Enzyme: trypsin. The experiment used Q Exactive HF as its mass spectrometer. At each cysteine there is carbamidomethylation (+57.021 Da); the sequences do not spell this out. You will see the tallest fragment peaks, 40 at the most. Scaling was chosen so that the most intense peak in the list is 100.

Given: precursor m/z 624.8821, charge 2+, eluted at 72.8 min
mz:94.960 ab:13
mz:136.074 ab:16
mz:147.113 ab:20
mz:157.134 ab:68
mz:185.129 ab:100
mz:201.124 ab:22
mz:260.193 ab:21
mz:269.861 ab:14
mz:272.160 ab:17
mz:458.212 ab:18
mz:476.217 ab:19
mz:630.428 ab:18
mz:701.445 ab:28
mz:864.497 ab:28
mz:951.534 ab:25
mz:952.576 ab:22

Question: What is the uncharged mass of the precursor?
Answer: Computed: 1247.750 Da. Method: (m/z − 1.00728) × 2.

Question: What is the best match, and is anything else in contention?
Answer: LALSYATAVVLK (firm, 99%)

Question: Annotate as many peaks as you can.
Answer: [(147.113, "y(1)+ +K"), (260.193, "y(2)+ +L"), (630.428, "y(6)+"), (701.445, "y(7)+ +A"), (864.497, "y(8)+ +Y"), (951.534, "y(9)+ +S"), (185.129, "b(2)+ +LA"), (157.134, "a(2)+"), (201.124, "internal LS"), (272.160, "internal ALS"), (136.074, "immonium Y")]

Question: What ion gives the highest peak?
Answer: Peak at m/z 185.129, assigned b(2)+: the first 2 residues (LA), charge 1+.

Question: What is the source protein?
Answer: Arginine--tRNA ligase (argS, Q04I94, Streptococcus pneumoniae), residues 538 to 549.